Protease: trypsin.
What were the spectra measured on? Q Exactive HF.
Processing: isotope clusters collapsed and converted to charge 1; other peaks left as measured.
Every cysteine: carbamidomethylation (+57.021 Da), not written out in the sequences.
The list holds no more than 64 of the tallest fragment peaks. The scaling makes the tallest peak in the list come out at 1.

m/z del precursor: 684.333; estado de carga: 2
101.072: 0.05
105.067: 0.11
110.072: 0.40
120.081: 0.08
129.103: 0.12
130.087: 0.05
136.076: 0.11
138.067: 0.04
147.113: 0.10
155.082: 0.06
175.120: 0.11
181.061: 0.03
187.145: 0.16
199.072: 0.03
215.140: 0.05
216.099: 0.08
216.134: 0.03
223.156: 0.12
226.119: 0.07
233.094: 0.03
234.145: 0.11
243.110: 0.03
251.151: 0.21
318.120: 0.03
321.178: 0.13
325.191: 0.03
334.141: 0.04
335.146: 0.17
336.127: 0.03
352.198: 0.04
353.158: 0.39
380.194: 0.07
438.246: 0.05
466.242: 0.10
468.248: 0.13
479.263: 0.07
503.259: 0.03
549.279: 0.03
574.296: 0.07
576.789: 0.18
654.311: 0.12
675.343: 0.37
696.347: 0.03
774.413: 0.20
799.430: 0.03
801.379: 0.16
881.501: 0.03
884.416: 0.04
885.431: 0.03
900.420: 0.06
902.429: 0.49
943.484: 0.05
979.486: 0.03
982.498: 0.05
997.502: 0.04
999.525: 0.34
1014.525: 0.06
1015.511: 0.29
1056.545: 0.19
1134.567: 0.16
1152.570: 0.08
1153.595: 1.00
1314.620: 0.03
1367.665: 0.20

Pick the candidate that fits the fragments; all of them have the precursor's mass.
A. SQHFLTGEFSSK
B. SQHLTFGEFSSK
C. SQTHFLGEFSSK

The answer is SQHLTFGEFSSK, option B. b and y ions that find a matching peak: 11 for A, 14 for B and 9 for C.

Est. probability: 0.99
Fragment matches: 101.072 immonium Q, 110.072 immonium H, 120.081 immonium F, 129.103 y1-H2O, 130.087 y1-NH3, 147.113 y1, 187.145 internal LT-CO, 199.072 b2-NH3, 215.140 internal LT, 216.099 b2, 216.134 y2-H2O, 223.156 internal HL-CO, 234.145 y2, 251.151 internal HL, 321.178 y3, 334.141 internal FGE, 335.146 b3-H2O, 352.198 internal HLT, 353.158 b3, 438.246 a4, 466.242 b4, 468.248 y4, 549.279 b5-H2O, 576.789 y10²⁺, 654.311 y6, 696.347 b6-H2O, 801.379 y7, 884.416 y8-H2O, 900.420 b8, 902.429 y8, 997.502 y9-H2O, 1015.511 y9, 1134.567 y10-H2O, 1152.570 y10, 1367.665 precursor